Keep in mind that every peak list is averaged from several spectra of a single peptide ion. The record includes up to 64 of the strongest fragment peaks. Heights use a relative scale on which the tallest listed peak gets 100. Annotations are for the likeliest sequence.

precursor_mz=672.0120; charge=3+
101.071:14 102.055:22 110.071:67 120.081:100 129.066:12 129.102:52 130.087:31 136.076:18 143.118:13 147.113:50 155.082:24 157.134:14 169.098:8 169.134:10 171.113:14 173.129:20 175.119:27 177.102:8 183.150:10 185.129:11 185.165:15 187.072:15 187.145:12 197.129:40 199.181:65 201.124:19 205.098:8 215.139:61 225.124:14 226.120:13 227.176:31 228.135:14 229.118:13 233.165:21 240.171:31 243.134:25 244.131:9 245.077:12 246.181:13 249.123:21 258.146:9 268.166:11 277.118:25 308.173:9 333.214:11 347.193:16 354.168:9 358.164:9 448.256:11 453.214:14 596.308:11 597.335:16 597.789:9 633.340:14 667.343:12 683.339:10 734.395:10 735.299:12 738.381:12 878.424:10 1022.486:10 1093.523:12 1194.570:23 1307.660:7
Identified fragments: 147.11 = y1 +K, 347.19 = y3 +AE, 597.34 = y5 +HI, 734.40 = y6 +H, 1022.49 = y8 +C(cam)Q, 1093.52 = y9 +A, 1194.57 = y10 +T, 597.79 = y10(2+), 1307.66 = y11 +I, 227.18 = b2 +IL, 129.10 = y1-H2O, 130.09 = y1-NH3, 258.15 = y2-H2O, 199.18 = a2, 101.07 = imm. Q, 102.06 = imm. E, 110.07 = imm. H, 120.08 = imm. F
Rank 1: ILFEGFITAC(cam)QHHIAEK
Match probability: 0.99
Lower-ranked matches: none found
Mods: carbamidomethylation on C10 | Elemental formula: C92H140N24O25S | Matched intensity: 43% | Protein: Gamma-glutamyl-gamma-aminobutyrate hydrolase PuuD (puuD, P76038) | Protein positions: 235-251 | Stretches of unproven order: F3-F6, C10-Q11, H13-I14, A15-E16

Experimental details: Origin (species): Escherichia coli. Fragmentation = HCD.